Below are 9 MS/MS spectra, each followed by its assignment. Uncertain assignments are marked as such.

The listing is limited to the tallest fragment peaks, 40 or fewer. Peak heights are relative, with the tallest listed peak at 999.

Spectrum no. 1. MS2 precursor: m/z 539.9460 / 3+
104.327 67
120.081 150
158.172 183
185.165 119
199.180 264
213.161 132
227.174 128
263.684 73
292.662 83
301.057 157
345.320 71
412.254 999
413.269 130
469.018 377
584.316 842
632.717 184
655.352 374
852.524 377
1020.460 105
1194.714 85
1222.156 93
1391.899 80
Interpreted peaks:
- 584.316: y5
- 655.352: y6
- 120.081: imm. F
- 213.161: b2
- 185.165: a2
- 292.662: y5++
Sequences that fit:
1. LVFLAC[Carbamidomethyl]C[Carbamidomethyl]VAPTNPR | 60%
2. anything else | 40%

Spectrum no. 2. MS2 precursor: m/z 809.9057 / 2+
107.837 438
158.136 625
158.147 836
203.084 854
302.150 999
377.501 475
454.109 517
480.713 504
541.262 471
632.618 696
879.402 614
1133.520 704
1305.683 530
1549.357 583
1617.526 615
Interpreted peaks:
- 302.150: b3
- 203.084: b2
- 1133.520: y10
Sequences that fit:
1. MAVLANGVMNSLQDR | 60%
2. anything else | 40%

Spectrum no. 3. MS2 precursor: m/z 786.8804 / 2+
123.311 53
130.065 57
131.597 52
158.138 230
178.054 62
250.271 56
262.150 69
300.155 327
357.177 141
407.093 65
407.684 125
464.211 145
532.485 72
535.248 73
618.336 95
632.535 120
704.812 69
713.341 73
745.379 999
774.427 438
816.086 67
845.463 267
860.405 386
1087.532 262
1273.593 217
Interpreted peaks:
- 745.379: y7
- 860.405: y8
- 300.155: b3
- 1087.532: y10
- 1273.593: y12
- 464.211: y4
- 357.177: b4
- 535.248: y5
- 713.341: b7
- 262.150: y2
Sequences that fit:
1. [Acetyl]-SGLGENLDPLASDSR | 99%
Modifications: acetylation on the N-terminus; Protein: Nuclear receptor coactivator 3 (NCOA3, Q9Y6Q9); Residues the ladder does not order: S1-L3, N6-L7, P9-L10, S12-D13, S14-R15

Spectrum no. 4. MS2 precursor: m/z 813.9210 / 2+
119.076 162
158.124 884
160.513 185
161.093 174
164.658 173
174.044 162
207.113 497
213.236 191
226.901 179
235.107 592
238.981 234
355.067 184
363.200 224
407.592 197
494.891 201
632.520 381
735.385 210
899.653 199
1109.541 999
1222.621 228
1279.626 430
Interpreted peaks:
- 1109.541: y9
- 235.107: b2
- 207.113: a2
- 1279.626: y11
- 1222.621: y10
- 363.200: y3
- 735.385: y6
Sequences that fit:
1. SFLGLTC[Carbamidomethyl]LMQISTR | 90%
Modifications: carbamidomethylation on C7; Protein: Exosome complex component 10 (EXOSC10, Q01780); Residues the ladder does not order: S1-F2, T6-L8, M9-I11, S12-R14

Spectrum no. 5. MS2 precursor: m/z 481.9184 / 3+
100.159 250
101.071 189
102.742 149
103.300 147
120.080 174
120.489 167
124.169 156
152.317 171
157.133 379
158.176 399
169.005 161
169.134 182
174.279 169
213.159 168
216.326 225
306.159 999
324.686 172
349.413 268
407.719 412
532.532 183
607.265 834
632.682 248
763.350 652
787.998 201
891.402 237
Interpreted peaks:
- 306.159: y2
- 607.265: y4
- 763.350: y6
- 157.133: a2
- 891.402: y7
- 101.071: imm. Q
Sequences that fit:
1. AIATPVQGVWDMR | 90%
Modifications: none; Protein: Protein argonaute-2 (AGO2, Q9UKV8); Residues the ladder does not order: A1-V6, G8-V9, W10-D11, M12-R13

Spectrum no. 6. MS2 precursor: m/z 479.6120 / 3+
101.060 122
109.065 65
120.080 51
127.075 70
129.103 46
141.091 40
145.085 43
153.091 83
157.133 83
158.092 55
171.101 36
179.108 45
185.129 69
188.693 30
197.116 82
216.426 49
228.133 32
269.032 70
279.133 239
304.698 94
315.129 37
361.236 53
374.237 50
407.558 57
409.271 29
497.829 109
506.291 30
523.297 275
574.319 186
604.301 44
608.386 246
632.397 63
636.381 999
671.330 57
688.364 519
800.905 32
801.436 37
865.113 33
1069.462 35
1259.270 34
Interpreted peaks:
- 636.381: b6
- 688.364: y6
- 523.297: b5
- 608.386: a6
- 574.319: y5
- 671.330: y6-NH3
- 374.237: y3
- 129.103: y1-H2O
- 179.108: y3-NH3++
- 801.436: y7
- 315.129: internal-NAE
- 228.133: internal-IN
Sequences that fit:
1. APRPTIINAENLK | 90%
Modifications: none; Protein: Protein PRRC2B (PRRC2B, Q5JSZ5); Residues the ladder does not order: A1-T5, A9-E10, N11-K13

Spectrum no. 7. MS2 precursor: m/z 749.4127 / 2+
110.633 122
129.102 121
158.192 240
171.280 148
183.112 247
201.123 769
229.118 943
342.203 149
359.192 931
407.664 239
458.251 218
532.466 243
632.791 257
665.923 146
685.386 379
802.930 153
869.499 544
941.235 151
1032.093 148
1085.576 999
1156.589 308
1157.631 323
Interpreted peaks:
- 1085.576: y10
- 229.118: b2
- 359.192: y3
- 201.123: a2
- 869.499: y8
- 685.386: y6
- 342.203: b3
- 129.102: y1-H2O
Sequences that fit:
1. EVLASEAILNVPDK | 90%
Modifications: none; Protein: CWF19-like protein 1 (CWF19L1, Q69YN2); Residues the ladder does not order: E1-V2, S5-E6, A7-I8, L9-V11, P12-K14

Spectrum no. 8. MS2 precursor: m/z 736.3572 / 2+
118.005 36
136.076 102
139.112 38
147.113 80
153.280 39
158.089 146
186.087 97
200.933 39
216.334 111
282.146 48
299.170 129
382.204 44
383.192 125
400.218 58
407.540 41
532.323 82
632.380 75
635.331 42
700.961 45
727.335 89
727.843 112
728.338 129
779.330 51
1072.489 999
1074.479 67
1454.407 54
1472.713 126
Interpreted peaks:
- 1072.489: y9
- 299.170: b3
- 383.192: b4-NH3
- 727.843: precursor-NH3++
- 186.087: b2
- 147.113: y1
- 400.218: b4
- 282.146: b3-NH3
- 382.204: b4-H2O
Sequences that fit:
1. QGLTPFAC[Carbamidomethyl]AMTFK | 90%
Modifications: carbamidomethylation on C8; Protein: Rabankyrin-5 (ANKFY1, Q9P2R3); Residues the ladder does not order: Q1-G2, P5-F12

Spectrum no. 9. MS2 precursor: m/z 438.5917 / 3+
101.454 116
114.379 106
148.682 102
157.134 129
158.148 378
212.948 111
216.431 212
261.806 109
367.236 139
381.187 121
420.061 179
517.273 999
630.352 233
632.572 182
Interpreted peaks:
- 517.273: y5
- 630.352: y6
- 157.134: a2
Sequences that fit:
1. AILC[Carbamidomethyl]LLLGGVER | 60%
2. anything else | 40%

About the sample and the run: Species: Homo sapiens. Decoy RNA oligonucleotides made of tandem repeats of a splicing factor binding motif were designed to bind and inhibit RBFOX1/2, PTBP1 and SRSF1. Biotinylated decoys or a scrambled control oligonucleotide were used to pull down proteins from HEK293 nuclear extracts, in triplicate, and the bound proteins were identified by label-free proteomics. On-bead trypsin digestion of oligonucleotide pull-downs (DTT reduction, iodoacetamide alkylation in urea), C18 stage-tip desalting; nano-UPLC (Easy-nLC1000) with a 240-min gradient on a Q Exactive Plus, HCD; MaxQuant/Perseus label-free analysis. Digested with trypsin. Fragment m/z values are singly charged equivalents where a charge could be assigned, and as recorded otherwise.